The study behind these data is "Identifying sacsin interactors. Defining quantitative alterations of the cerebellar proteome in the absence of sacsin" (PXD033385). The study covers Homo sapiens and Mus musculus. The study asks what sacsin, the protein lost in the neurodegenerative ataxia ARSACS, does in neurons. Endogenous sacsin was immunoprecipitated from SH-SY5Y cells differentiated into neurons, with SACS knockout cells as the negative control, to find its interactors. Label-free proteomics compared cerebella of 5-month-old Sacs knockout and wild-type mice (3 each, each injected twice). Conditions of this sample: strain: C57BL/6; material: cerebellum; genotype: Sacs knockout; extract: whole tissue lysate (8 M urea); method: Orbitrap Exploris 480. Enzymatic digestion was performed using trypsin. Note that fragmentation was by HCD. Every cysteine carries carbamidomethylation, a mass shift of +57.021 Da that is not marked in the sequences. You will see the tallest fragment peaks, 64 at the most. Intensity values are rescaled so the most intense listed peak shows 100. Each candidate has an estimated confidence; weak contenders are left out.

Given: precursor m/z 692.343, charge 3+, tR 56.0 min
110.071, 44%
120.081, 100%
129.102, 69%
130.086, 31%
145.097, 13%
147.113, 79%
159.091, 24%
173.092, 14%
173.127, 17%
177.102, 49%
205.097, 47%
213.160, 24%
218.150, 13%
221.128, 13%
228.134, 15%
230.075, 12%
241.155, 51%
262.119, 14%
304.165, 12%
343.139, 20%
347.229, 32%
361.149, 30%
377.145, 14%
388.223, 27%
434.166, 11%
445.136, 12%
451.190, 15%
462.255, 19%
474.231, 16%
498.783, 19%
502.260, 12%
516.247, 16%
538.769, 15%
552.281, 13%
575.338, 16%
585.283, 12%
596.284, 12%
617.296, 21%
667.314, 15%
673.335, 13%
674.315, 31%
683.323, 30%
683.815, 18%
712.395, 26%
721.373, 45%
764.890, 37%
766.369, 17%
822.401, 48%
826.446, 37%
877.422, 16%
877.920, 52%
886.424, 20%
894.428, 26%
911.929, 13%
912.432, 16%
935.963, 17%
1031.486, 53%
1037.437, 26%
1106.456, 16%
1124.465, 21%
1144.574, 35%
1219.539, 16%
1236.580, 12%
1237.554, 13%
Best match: GFVQDSPTVIHQVDETFR (99%)
Calculated mass: 2074.0120 Da; Bonds covered: 12 of 17; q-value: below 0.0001; From protein: Protein OSCP1 (Oscp1, Q8BHW2); Location: 124-141; Organism: Mus musculus; Neutral mass: 2074.007 Da
What each peak is: immonium F 120.081 | y8+ 1031.486 | y15-NH3++ 877.920 | a2+ 177.102 | y14++ 822.401 | b2+ 205.097 | y12++ 721.373 | immonium H 110.071 | y13++ 764.890 | y9+ 1144.574 | y7+ 894.428 | internal-VI 213.160 | y15++ 886.424 | y16++ 935.963 | y6+ 766.369 | b16++ 877.422 | y8++ 516.247 | internal-VQ 228.134 | y4+ 552.281 | y17+++ 673.335 | b3+ 304.165